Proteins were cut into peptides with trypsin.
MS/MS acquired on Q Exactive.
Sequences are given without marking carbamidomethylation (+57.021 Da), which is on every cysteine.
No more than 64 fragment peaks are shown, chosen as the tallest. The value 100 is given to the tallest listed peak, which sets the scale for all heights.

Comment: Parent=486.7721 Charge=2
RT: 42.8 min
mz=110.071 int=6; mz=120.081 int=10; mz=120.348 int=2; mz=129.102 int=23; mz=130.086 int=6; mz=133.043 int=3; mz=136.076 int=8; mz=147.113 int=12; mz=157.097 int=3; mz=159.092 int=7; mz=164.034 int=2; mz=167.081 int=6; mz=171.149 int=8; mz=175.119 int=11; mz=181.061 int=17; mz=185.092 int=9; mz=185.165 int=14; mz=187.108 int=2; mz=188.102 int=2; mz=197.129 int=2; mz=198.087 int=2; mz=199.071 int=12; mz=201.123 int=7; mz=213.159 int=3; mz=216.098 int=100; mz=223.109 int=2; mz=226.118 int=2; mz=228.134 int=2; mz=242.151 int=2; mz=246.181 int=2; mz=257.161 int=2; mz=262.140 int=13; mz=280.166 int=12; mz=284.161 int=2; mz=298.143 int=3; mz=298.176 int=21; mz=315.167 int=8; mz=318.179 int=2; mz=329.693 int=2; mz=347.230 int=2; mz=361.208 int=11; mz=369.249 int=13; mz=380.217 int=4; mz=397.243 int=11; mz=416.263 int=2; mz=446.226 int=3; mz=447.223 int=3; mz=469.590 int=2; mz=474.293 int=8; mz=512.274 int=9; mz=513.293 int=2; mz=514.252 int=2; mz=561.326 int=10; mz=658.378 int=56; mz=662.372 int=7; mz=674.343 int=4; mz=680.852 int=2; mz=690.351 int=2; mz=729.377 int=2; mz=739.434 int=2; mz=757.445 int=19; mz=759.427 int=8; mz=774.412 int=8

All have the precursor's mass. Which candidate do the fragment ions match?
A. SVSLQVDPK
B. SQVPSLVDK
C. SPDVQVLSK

B = SQVPSLVDK. In terms of matched b and y ions, the counts are 3 for A, 10 for B and 3 for C.

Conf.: firm, 99%
Fragment matches:
y1-H2O 129.102
y1-NH3 130.086
y1 147.113
internal-PS-CO 157.097
internal-PS-H2O 167.081
internal-PS 185.092
a2 188.102
internal-VP 197.129
b2-H2O 198.087
b2-NH3 199.071
internal-SL 201.123
b2 216.098
internal-QV 228.134
y2 262.140
internal-PSL-H2O 280.166
internal-VPS 284.161
b3-NH3 298.143
internal-PSL 298.176
b3 315.167
y6++ 329.693
y3 361.208
y4 474.293
internal-PSLVD 512.274
y5 561.326
y6 658.378
y7-H2O 739.434
y7 757.445
Likely also present: IVPSEVTVK, charge 2, m/z 486.29; its peaks: b2 213.159, y2 246.181, y3 347.230, b4 397.243, y6 662.372, y7 759.427